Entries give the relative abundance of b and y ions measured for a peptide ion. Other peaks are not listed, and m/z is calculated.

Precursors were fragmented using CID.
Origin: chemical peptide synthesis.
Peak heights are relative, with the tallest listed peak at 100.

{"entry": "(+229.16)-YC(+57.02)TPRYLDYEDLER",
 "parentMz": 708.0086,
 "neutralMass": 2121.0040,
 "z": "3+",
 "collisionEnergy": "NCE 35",
 "mz_array": [393.234, 417.246, 454.237, 532.273, 535.768, 553.264, 592.310, 649.824, 654.312, 661.315, 686.331, 731.355, 734.857, 751.365, 785.381, 795.877, 824.378, 853.390, 865.396, 909.932, 939.405, 974.453, 1052.490, 1215.553],
 "intensity_array": [2, 21, 6, 7, 2, 3, 3, 86, 7, 3, 8, 5, 2, 3, 1, 14, 40, 100, 4, 10, 8, 30, 4, 4],
 "ion": ["b_1", "y_3", "b_5++", "y_4", "b_6++", "b_2", "b_7++", "b_8++", "b_3", "y_5", "y_10++", "b_9++", "y_11++", "b_4", "y_12++", "b_10++", "y_6", "b_11++", "y_13++", "b_12++", "y_7", "b_13++", "y_8", "y_9"]}

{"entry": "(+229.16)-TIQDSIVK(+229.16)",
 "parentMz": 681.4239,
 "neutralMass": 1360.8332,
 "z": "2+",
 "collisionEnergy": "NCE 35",
 "mz_array": [331.218, 376.276, 444.302, 475.344, 572.361, 588.428, 675.460, 687.387, 774.419, 790.487, 887.504, 918.546, 986.572, 1031.630],
 "intensity_array": [29, 52, 27, 41, 28, 12, 100, 78, 17, 26, 31, 31, 38, 28],
 "ion": ["b_1", "y_1", "b_2", "y_2", "b_3", "y_3", "y_4", "b_4", "b_5", "y_5", "b_6", "y_6", "b_7", "y_7"]}

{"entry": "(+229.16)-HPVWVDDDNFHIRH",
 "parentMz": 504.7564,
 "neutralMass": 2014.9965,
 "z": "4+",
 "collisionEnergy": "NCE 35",
 "mz_array": [156.077, 232.645, 282.179, 312.178, 367.229, 375.218, 412.220, 423.199, 425.262, 464.282, 469.733, 482.266, 527.247, 531.255, 539.780, 550.599, 562.321, 563.350, 568.949, 584.760, 597.293, 620.983, 634.294, 654.315, 727.849, 749.430, 776.868, 823.432],
 "intensity_array": [2, 1, 12, 2, 27, 9, 7, 2, 9, 1, 6, 3, 5, 1, 6, 27, 4, 16, 4, 18, 7, 10, 20, 3, 100, 2, 2, 1],
 "ion": ["y_1", "b_2++", "b_3++", "y_2", "b_1", "b_4++", "y_6++", "y_10+++", "y_3", "b_2", "y_7++", "b_6++", "y_8++", "b_11+++", "b_7++", "y_13+++", "y_4", "b_3", "b_12+++", "y_9++", "b_8++", "b_13+++", "y_10++", "b_9++", "b_10++", "b_4", "y_12++", "y_6"]}

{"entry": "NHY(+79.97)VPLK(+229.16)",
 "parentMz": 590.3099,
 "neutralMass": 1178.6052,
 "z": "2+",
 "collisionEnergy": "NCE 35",
 "mz_array": [252.109, 376.276, 402.676, 489.360, 495.139, 533.288, 586.413, 594.207, 685.481, 691.260, 804.344, 928.511],
 "intensity_array": [39, 97, 2, 10, 100, 44, 42, 1, 62, 6, 9, 53],
 "ion": ["b_2", "y_1", "b_6++", "y_2", "b_3", "y_6++", "y_3", "b_4", "y_4", "b_5", "b_6", "y_5"]}

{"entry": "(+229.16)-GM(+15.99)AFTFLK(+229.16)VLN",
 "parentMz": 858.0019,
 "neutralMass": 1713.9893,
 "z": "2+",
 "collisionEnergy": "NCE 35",
 "mz_array": [287.192, 345.213, 434.227, 505.264, 652.333, 685.899, 702.471, 714.910, 735.433, 753.380, 791.975, 815.555, 900.449, 962.624, 1013.533, 1063.671, 1210.740, 1281.777, 1428.812, 1469.859],
 "intensity_array": [2, 2, 3, 3, 5, 21, 8, 4, 58, 6, 100, 10, 3, 6, 5, 8, 4, 3, 1, 1],
 "ion": ["b_1", "y_3", "b_2", "b_3", "b_4", "b_8++", "y_4", "y_10++", "b_9++", "b_5", "b_10++", "y_5", "b_6", "y_6", "b_7", "y_7", "y_8", "y_9", "y_10", "b_9"]}

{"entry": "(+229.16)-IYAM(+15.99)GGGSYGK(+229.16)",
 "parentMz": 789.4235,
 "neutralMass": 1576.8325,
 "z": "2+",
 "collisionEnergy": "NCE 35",
 "mz_array": [343.254, 376.276, 433.297, 506.318, 536.768, 577.355, 596.361, 618.300, 683.393, 724.390, 740.414, 781.412, 797.435, 838.433, 854.457, 895.455, 982.487, 1001.492, 1072.529, 1145.550, 1202.571, 1235.593],
 "intensity_array": [100, 23, 39, 76, 3, 97, 39, 8, 68, 37, 31, 14, 16, 25, 72, 21, 16, 34, 40, 16, 7, 87],
 "ion": ["b_1", "y_1", "y_2", "b_2", "y_9++", "b_3", "y_3", "y_10++", "y_4", "b_4", "y_5", "b_5", "y_6", "b_6", "y_7", "b_7", "b_8", "y_8", "y_9", "b_9", "b_10", "y_10"]}

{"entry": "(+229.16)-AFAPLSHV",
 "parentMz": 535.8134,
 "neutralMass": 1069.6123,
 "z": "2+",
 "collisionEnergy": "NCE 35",
 "mz_array": [255.145, 301.207, 342.177, 448.276, 455.261, 477.274, 519.313, 552.314, 616.366, 623.351, 729.450, 770.420, 816.482],
 "intensity_array": [23, 2, 15, 4, 4, 100, 25, 8, 3, 2, 44, 2, 81],
 "ion": ["y_2", "b_1", "y_3", "b_2", "y_4", "b_7++", "b_3", "y_5", "b_4", "y_6", "b_5", "y_7", "b_6"]}

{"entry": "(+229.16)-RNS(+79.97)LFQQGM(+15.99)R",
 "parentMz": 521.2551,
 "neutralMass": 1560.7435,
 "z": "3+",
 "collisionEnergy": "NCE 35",
 "mz_array": [175.119, 250.661, 334.160, 379.176, 464.236, 500.314, 507.234, 528.265, 592.295, 635.293, 694.323, 782.361, 895.445],
 "intensity_array": [1, 1, 2, 2, 6, 100, 4, 3, 3, 4, 2, 4, 2],
 "ion": ["y_1", "b_2++", "b_3++", "y_3", "b_5++", "b_2", "y_4", "b_6++", "b_7++", "y_5", "b_9++", "y_6", "y_7"]}

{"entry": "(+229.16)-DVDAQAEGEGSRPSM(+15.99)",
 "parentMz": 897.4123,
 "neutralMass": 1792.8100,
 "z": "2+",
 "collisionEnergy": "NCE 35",
 "mz_array": [345.197, 350.138, 444.266, 506.239, 559.292, 593.271, 630.330, 650.293, 722.847, 758.388, 771.373, 779.335, 814.889, 829.425, 836.357, 958.468, 965.399, 1015.489, 1036.436, 1144.532, 1164.495, 1201.553, 1235.532, 1288.585, 1350.559, 1444.687, 1449.627],
 "intensity_array": [16, 4, 9, 1, 100, 2, 10, 21, 44, 18, 1, 13, 16, 18, 25, 40, 5, 5, 11, 36, 6, 3, 72, 3, 10, 4, 9],
 "ion": ["b_1", "y_3", "b_2", "y_4", "b_3", "y_5", "b_4", "y_6", "b_12++", "b_5", "b_13++", "y_7", "b_14++", "b_6", "y_8", "b_7", "y_9", "b_8", "y_10", "b_9", "y_11", "b_10", "y_12", "b_11", "y_13", "b_12", "y_14"]}